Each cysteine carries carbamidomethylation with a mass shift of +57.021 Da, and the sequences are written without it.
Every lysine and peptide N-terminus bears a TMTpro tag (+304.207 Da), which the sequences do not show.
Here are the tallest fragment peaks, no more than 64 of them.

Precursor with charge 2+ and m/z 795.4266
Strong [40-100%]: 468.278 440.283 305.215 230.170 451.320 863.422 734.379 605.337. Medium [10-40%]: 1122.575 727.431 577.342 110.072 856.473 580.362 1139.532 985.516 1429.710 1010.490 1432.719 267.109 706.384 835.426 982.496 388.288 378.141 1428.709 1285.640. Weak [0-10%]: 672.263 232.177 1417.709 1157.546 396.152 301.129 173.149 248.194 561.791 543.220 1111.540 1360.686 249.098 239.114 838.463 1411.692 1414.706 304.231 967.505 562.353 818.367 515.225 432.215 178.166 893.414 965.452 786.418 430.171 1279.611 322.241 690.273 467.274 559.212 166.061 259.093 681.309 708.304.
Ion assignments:
y1	451.320
y2	580.362
y3	727.431
y4	856.473
y5	985.516
y6	1122.575
y6^2+	561.791
b1	468.278
b2	605.337
b3	734.379
b4	863.422
b4^2+	432.215
b5	1010.490
b6	1139.532
y2-18	562.353
y4-18	838.463
y5-18	967.505
a1	440.283
a2	577.342
a3	706.384
a4	835.426
a5	982.496
a6	1111.540
precursor-18^2+	786.418
HE-28 internal	239.114
HE-18 internal	249.098
EE internal	259.093
HE internal	267.109
HEE-18 internal	378.141
HEE internal	396.152
HEEF internal	543.220
immonium H	110.072
intact tag	305.215
Peptide call: YHEEFEK
Probability correct: 99%
Also possible: n/a
PTMs: only the fixed ones
Protein match: LIM and SH3 domain protein 1 (LASP1, Q14847)
Protein's organism: Homo sapiens
Order taken from the database: none

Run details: The sample under study is from Homo sapiens. Experimental condition: strain: HepaRG. Enzymatic digestion was performed using trypsin.